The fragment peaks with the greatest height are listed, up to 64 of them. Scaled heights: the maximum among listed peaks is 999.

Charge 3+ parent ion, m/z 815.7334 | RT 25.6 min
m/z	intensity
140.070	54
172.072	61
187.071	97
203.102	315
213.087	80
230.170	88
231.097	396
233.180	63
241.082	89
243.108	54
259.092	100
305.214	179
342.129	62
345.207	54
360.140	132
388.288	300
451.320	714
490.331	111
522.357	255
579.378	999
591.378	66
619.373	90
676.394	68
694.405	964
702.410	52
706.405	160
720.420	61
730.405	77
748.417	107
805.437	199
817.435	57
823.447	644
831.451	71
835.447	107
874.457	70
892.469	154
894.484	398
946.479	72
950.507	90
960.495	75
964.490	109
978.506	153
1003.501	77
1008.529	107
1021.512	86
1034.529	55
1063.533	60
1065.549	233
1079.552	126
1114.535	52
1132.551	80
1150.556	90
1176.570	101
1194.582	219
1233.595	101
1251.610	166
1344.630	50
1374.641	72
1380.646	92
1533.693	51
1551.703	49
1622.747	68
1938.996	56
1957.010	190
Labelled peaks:
451.320	y1
522.357	y2
579.378	y3
694.405	y4
823.447	y5
894.484	y6
1008.529	y7
1065.549	y8
950.507	y13 2+
1957.010	y14
231.097	b2
360.140	b3
978.506	b6
1079.552	b7
1194.582	b8
1251.610	b9
1380.646	b10
1551.703	b12
1622.747	b13
676.394	y4-H2O
805.437	y5-H2O
1938.996	y14-H2O
1034.529	y15-H2O 2+
213.087	b2-H2O
342.129	b3-H2O
960.495	b6-H2O
1176.570	b8-H2O
1233.595	b9-H2O
1533.693	b12-H2O
203.102	a2
172.072	internal-GN
187.071	internal-EG
241.082	internal-EE-H2O
243.108	internal-GNA
259.092	internal-EE
490.331	internal-GK(tmtpro)
591.378	internal-GK(tmtpro)T
619.373	internal-EGK(tmtpro)
706.405	internal-GK(tmtpro)TD
720.420	internal-EGK(tmtpro)T
748.417	internal-EEGK(tmtpro)
305.214	tag ion
ID: TEEEGK(tmtpro)TDGEGNAEDGAK(tmtpro), confident, 99%
Chemical formula: C87[13C]14H163N23[15N]4O42
Matched intensity: 81%
Backbone bonds with an ion: 16 of 17
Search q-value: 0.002
Source protein: Sodium channel regulatory subunit beta-2 (Scn2b, P54900)
Observed mass: 2444.178 Da
Order taken from the database: T1-E2

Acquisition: Derived from Rattus norvegicus. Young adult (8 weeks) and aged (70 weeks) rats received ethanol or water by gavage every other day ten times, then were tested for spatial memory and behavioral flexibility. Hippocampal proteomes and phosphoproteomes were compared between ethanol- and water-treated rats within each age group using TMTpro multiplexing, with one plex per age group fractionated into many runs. Conditions of this sample: material: hippocampus; time: aged (70 weeks old at start); tmt mix: ethanol gavage and water gavage rats; fraction: 21. Digestion: trypsin. Note that the instrument was Q Exactive HF.